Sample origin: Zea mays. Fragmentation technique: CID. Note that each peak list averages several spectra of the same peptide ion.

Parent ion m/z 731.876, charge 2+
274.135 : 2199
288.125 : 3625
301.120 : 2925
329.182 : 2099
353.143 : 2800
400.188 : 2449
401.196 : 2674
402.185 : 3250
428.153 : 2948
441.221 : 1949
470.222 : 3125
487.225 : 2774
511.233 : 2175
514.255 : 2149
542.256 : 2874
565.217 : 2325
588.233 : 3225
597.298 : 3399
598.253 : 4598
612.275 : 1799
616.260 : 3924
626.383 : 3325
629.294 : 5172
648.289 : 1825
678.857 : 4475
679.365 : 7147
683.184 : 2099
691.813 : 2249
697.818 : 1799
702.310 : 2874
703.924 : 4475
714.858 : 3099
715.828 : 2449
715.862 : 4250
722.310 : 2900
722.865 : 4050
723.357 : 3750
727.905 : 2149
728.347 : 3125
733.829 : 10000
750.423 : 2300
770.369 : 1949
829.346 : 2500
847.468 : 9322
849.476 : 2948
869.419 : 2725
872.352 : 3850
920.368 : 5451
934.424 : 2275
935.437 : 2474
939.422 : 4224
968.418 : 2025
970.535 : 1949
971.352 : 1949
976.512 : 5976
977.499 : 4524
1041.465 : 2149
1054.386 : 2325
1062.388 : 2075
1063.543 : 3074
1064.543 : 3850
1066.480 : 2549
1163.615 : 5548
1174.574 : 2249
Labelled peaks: y7 at 847.468, y8 at 976.512, b5-H2O at 598.253, y8 M+1 at 977.499, precursor-H2O 2+ at 722.865, b5 at 616.260, y9 M+1 at 1064.543, precursor-NH3 2+ at 723.357, y9 at 1063.543, b2 at 301.120, b4 at 487.225, b3 at 400.188, y6 at 750.423
Candidate sequences:
1. YHVSEPPVEHLR (very likely)
Chemical formula: C66H99N19O19
Calculated mass: 1461.7365 Da
Bonds covered: 5 of 11